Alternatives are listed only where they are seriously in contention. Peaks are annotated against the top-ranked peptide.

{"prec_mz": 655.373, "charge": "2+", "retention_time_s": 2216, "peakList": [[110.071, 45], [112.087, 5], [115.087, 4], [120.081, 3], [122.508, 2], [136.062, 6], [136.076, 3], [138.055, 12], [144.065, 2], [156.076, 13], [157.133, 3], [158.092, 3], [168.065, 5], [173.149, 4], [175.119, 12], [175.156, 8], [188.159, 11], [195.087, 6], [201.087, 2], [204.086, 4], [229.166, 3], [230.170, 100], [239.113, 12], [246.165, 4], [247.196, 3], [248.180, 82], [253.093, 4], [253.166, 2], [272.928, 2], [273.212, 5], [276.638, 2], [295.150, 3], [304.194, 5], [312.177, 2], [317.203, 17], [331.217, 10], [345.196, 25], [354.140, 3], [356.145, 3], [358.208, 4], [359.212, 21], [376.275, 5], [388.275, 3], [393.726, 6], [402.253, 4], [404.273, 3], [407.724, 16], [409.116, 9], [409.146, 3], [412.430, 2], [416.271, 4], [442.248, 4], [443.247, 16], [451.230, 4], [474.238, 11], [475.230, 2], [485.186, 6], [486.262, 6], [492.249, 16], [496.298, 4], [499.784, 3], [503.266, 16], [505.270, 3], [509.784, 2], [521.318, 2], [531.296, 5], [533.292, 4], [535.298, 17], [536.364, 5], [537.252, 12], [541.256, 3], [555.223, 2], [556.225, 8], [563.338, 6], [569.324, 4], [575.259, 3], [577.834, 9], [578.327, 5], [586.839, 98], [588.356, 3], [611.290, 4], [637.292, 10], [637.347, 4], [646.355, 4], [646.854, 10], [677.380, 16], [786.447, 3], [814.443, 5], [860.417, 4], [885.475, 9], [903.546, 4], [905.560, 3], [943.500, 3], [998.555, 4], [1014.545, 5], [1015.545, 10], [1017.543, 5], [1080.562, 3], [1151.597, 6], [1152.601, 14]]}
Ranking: none found

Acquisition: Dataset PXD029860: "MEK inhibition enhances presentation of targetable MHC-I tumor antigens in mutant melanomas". Species: Homo sapiens. Sample details: strain: SK-MEL-2; material: melanoma cells. The digesting enzyme was trypsin. Acquired on Orbitrap Exploris 480 with HCD.